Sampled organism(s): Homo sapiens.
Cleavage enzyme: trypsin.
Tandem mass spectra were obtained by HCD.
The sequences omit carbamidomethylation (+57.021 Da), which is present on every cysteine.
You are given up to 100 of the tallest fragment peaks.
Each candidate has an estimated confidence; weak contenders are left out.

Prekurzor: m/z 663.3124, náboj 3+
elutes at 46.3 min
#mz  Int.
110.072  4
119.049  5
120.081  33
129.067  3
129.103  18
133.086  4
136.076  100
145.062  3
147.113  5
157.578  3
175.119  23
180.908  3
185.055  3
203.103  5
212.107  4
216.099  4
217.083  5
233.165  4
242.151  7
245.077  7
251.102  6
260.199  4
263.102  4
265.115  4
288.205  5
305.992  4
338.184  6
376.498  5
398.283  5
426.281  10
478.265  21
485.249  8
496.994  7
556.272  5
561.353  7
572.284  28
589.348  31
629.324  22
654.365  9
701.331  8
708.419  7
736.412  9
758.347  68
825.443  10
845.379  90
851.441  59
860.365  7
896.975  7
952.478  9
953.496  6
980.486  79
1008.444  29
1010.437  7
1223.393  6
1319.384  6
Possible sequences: {"RLGVYFDEYSGESFYR": "very high, 99%"}
Mods: none
Calculated mass: 1986.9112 Da
Precursor error: +2.1 ppm
Observed mass: 1986.915 Da
What each peak is: 120.081 (imm F), 136.076 (imm Y), 145.062 (internal SG), 175.119 (y1), 217.083 (internal ES), 245.077 (internal DE), 251.102 (internal YS), 263.102 (internal FD), 338.184 (y2), 426.281 (b4), 485.249 (y3), 561.353 (a5), 572.284 (y4), 589.348 (b5), 701.331 (y5), 708.419 (a6), 736.412 (b6), 758.347 (y6), 845.379 (y7), 851.441 (b7), 980.486 (b8), 1008.444 (y8)